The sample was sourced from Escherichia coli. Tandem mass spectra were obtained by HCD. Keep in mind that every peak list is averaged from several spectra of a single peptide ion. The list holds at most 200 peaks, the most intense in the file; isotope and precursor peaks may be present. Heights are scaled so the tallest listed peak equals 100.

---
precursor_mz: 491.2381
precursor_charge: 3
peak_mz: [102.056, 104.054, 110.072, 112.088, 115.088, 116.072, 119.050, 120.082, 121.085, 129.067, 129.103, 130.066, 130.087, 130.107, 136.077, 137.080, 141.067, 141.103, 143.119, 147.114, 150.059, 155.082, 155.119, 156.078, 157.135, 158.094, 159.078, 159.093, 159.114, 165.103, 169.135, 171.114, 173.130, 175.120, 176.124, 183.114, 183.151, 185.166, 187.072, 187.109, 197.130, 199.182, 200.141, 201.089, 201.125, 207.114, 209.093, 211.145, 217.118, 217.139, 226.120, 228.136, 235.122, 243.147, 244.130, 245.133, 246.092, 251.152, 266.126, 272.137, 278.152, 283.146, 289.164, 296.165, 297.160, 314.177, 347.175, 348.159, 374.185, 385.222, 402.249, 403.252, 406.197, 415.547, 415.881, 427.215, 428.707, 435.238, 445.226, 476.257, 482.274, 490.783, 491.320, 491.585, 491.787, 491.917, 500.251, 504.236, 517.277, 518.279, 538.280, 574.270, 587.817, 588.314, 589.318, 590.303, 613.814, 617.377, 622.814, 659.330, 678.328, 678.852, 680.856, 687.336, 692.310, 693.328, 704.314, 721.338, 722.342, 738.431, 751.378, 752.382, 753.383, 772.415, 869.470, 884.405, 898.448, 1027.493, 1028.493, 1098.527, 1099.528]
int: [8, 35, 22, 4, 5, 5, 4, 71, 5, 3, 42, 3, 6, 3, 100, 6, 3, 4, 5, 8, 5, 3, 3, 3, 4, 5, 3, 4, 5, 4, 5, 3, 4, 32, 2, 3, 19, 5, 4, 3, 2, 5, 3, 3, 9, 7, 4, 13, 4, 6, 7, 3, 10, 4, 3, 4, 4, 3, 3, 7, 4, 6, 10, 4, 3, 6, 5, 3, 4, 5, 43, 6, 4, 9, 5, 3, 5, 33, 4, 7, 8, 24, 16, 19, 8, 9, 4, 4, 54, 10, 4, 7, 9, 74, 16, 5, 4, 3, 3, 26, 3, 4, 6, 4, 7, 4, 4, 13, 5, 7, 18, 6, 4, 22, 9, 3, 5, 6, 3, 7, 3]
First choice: MNKAEFYADLNR
Confidence in the match: 99%
Modified residues: none | Share of listed intensity explained: 54% | Stretches of unproven order: M1-N2
Matched peaks:
102.06,imm. E
104.05,imm. M
112.09,imm. R-NH3
120.08,imm. F
121.09,imm. F iso1
136.08,imm. Y
137.08,imm. Y iso1
158.09,y1-NH3
159.08,AD-CO internal
175.12,y1
176.12,y1 iso1
187.07,AD internal
200.14,KA internal
201.09,AE internal
228.14,LN internal
243.15,NK internal
246.09,b2
272.14,y2-NH3
289.16,y2
348.16,AEF internal
374.19,b3
385.22,y3-NH3
402.25,y3
403.25,y3 iso1
427.22,b4-H2O
445.23,b4
476.26,KAEF internal
500.25,y4-NH3
517.28,y4
518.28,y4 iso1
574.27,b5
588.31,y5
589.32,y5 iso1
613.81,y10^2+
704.31,b6-NH3
721.34,b6
722.34,b6 iso1
751.38,y6
752.38,y6 iso1
753.38,y6 iso2
884.41,b7
898.45,y7
1027.49,y8
1028.49,y8 iso1
1098.53,y9
1099.53,y9 iso1